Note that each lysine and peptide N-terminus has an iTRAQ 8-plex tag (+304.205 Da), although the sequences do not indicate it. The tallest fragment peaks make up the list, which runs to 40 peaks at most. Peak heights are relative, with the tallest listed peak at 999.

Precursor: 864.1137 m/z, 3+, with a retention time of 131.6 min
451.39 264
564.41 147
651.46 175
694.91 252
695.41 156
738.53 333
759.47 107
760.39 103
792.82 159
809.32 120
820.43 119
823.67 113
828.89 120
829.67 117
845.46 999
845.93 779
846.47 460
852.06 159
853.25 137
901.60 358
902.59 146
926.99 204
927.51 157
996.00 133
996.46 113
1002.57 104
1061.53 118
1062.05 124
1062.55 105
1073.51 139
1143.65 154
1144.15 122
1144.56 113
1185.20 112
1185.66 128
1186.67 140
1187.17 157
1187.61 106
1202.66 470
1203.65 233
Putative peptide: TATGYGFAEPYNLYSSLK
Confidence: fairly high, 90%
Modifications: only the fixed ones | Elemental formula: C106[13C]14H180N26[15N]2O35 | Precursor mass error: -14.8 ppm | Share of listed intensity explained: 49% | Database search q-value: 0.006 | Source protein: Phosphatidylinositol 3-kinase regulatory subunit alpha (Pik3r1, P26450) | Position in protein: 675-692 | Measured neutral mass: 2589.319 Da | Stretches of unproven order: T1-F7, P10-L13
Identified fragments:
b13++: 845.46
b9: 1202.66
y5: 901.60
y4: 738.53
y1: 451.39
y9++: 694.91
b9 13C: 1203.65
b14++: 926.99
y3: 651.46
y2: 564.41
y5 13C: 902.59
b8: 1073.51
b17-H2O++: 1061.53
y10++: 759.47
b7: 1002.57

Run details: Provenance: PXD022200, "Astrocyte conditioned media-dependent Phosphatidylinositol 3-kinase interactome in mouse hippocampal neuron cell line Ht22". Sampled organism(s): Mus musculus. Sample details: strain: Ht22; material: cells; extract: PI3K p85 immunoprecipitate; mixed channels: astrocyte conditioned media x3, cell-free media x3, blocking-peptide negative control. Enzyme used for proteolysis: trypsin. Recorded with CID fragmentation (instrument: Orbitrap Fusion). Fragment masses are of low resolution, good to about 0.5 m/z.